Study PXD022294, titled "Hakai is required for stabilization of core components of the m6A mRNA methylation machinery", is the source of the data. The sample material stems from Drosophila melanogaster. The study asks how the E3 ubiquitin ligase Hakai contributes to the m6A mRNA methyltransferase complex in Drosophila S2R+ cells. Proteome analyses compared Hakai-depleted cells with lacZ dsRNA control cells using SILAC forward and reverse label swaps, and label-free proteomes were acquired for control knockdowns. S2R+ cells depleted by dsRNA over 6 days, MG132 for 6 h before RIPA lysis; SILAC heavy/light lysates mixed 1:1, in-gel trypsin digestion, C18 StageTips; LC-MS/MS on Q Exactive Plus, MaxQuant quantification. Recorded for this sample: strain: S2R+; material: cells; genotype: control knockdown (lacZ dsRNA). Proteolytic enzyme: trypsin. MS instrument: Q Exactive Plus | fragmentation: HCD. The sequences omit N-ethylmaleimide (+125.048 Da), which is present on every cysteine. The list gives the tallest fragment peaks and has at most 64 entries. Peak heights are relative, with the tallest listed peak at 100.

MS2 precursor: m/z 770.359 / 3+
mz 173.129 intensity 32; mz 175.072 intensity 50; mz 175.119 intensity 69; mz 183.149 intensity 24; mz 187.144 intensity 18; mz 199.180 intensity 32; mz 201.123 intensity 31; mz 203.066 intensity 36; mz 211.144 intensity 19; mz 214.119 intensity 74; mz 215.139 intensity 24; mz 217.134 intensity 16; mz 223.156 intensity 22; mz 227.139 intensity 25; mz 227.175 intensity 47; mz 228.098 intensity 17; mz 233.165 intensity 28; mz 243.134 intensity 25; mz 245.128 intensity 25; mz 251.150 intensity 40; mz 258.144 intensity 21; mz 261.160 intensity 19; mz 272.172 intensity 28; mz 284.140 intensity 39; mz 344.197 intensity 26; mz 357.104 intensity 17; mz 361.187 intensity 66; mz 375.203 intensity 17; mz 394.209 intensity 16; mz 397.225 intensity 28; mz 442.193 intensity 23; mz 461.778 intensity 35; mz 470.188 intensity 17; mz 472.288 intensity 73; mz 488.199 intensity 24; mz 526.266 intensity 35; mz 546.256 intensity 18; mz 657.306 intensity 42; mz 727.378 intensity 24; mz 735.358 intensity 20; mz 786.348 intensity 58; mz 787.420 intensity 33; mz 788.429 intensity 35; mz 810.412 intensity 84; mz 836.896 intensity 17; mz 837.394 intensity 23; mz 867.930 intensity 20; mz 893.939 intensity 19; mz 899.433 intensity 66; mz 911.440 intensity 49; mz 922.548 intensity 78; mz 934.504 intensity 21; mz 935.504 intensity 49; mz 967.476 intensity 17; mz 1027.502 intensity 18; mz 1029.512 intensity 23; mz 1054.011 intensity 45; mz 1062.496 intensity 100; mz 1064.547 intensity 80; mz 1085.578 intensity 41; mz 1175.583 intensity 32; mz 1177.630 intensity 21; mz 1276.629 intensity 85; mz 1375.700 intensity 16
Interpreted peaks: y1 = 175.119; y6 = 657.306; y7 = 786.348; y8 = 899.433; y9 = 1062.496; y10 = 1175.583; y11 = 1276.629; y12 = 1375.700; y14 2+ = 810.412; y15 2+ = 867.930; y16 2+ = 911.440; y19 2+ = 1054.011; b2 = 203.066; b5 = 488.199; b4-H2O = 357.104; b5-H2O = 470.188; a2 = 175.072; internal GLS = 258.144; internal PFV = 344.197
First choice: DSN[Deamidated]GLSDPFVTLYLESNGSHR
Chance of being right: 0.95
PTMs: deamidation on N3; Theoretical neutral mass: 2308.0608 Da; Explained intensity: 38%; Cleavages seen: 12 of 20; Protein: Protein unc-13 homolog 4B (stac, Q9VBY8); Residues: 195-215; Organism: Drosophila melanogaster; Stretches of unproven order: D1-S2, N3-L5, P8-F9, S16-H20